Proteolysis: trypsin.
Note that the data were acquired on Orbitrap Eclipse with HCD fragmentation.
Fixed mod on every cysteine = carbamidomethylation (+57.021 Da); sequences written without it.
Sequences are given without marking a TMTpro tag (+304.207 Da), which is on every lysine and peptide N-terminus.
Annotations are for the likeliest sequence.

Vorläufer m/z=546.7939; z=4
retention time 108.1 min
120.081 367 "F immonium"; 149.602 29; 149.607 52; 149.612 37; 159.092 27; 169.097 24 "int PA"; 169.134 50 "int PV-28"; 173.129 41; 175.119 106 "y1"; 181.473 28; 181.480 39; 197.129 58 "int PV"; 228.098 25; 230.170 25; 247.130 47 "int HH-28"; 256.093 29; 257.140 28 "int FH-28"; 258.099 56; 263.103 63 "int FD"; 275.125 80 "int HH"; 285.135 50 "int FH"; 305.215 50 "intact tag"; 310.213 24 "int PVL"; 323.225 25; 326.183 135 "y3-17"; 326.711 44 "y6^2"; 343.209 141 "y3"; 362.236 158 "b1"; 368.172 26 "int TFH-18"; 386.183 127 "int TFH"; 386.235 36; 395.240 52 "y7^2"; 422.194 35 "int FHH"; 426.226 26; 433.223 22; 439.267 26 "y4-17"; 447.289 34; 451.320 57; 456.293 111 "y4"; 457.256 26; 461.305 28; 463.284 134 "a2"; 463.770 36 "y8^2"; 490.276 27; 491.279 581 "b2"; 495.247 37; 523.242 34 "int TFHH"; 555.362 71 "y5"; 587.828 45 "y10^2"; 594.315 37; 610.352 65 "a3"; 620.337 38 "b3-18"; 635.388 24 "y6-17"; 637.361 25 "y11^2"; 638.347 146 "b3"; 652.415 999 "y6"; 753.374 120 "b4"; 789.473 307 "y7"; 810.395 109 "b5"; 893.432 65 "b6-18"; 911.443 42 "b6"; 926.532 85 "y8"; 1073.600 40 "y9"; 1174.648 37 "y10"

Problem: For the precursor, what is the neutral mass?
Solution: Computed: 2183.146 Da. Method: (m/z − 1.00728) × 4.

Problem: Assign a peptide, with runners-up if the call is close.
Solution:
  GEFDGTVTFHHPVLPAR, 99%

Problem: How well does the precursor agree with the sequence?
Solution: The error is +0.8 ppm, given a calculated m/z of 546.7935.

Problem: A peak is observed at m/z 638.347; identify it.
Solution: That peak, m/z 638.347, is b3: the first 3 residues (GEF), charge 1+.

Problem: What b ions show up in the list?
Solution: b1, b2, b3, b4, b5 and b6.